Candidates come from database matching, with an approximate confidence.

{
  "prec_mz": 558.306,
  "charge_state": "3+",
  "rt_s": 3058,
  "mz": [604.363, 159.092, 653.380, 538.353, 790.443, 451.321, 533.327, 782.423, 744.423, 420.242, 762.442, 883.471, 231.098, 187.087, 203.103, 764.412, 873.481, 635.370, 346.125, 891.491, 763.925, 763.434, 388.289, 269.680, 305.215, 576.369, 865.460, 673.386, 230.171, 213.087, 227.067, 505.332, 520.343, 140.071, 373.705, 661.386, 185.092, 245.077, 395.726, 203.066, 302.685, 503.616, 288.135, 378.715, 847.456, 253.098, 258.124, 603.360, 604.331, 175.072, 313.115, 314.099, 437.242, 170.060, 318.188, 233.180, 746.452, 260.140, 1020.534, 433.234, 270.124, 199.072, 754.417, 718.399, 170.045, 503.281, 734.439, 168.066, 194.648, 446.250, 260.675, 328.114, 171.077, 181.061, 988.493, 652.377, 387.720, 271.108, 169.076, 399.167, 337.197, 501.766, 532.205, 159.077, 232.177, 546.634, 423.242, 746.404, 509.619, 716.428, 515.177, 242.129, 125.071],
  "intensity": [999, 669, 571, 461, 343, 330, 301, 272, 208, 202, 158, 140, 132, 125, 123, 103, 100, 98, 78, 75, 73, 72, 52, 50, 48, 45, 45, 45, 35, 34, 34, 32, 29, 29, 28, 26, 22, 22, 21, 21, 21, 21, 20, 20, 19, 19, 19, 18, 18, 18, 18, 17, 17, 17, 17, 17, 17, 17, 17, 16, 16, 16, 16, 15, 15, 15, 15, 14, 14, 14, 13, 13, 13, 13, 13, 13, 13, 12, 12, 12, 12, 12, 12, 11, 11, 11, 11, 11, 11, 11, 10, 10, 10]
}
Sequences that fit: {"[TMTpro]-DIAWTEDSK[TMTpro]": "secure, 99%"}
Chemical formula: C62[13C]14H119N13[15N]4O24
Calculated mass: 1671.8965 Da
Explained intensity: 79%
Bond coverage: 8 of 8
Protein: WD repeat-containing protein 1 (Wdr1, O88342)
Species: Mus musculus
Precursor neutral mass: 1671.896 Da
Residues the ladder does not order: none
Peak assignments: 159.092 imm. W, 175.072 internal DS-CO, 203.066 internal DS, 203.103 internal TE-CO, 213.087 internal TE-H2O, 227.067 internal ED-H2O, 231.098 internal TE, 245.077 internal ED, 258.124 internal AW, 260.140 internal WT-CO, 260.675 y2-H2O^2, 269.680 y2^2, 270.124 internal WT-H2O, 288.135 internal WT, 305.215 cleaved tag, 318.188 y3-H2O^2, 328.114 internal TED-H2O, 346.125 internal TED, 420.242 b1, 433.234 y5-H2O^2, 451.321 y1, 505.332 a2, 520.343 y2-H2O, 532.205 internal WTED, 533.327 b2, 538.353 y2, 576.369 a3, 604.363 b3, 635.370 y3-H2O, 653.380 y3, 764.412 y4-H2O, 782.423 y4, 790.443 b4, 865.460 y5-H2O, 873.481 b5-H2O, 883.471 y5, 891.491 b5, 1020.534 b6

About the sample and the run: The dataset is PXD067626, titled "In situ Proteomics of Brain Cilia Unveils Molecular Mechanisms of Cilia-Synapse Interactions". Organism(s): Mus musculus. Experimental condition: extract: streptavidin-enriched biotinylated proteins; fraction: fraction 5. Proteins were subjected to digestion with trypsin. Fragmentation | HCD.